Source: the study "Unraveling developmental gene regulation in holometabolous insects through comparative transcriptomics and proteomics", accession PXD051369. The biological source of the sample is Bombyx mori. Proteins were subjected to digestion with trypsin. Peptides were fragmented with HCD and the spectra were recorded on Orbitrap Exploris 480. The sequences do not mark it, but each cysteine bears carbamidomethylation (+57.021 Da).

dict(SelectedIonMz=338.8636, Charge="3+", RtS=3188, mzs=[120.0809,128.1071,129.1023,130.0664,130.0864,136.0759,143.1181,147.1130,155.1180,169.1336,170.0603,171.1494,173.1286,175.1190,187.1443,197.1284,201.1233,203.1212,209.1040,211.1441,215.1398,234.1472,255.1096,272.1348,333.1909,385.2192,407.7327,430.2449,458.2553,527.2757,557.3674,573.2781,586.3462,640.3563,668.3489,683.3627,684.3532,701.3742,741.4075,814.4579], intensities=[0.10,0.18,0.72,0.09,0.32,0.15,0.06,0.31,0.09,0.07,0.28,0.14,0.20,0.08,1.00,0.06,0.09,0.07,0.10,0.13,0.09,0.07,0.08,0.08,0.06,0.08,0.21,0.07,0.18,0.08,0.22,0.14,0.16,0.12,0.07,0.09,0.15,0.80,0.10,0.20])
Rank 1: VTLDRPWK (prob. 0.99)
Elemental formula: C47H75N13O12
Precursor error: +3.1 ppm
Bond coverage: 7 of 7
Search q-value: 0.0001
Labelled peaks:
- 701.37: y5
- 129.10: y1-H2O
- 130.09: y1-NH3
- 147.11: y1
- 407.73: y6 2+
- 173.13: a2
- 814.46: y6
- 458.26: y7 2+
- 586.35: y4
- 684.35: y5-NH3
- 683.36: y5-H2O
- 201.12: b2
- 385.22: int(LDR)
- 430.24: y3
- 333.19: y2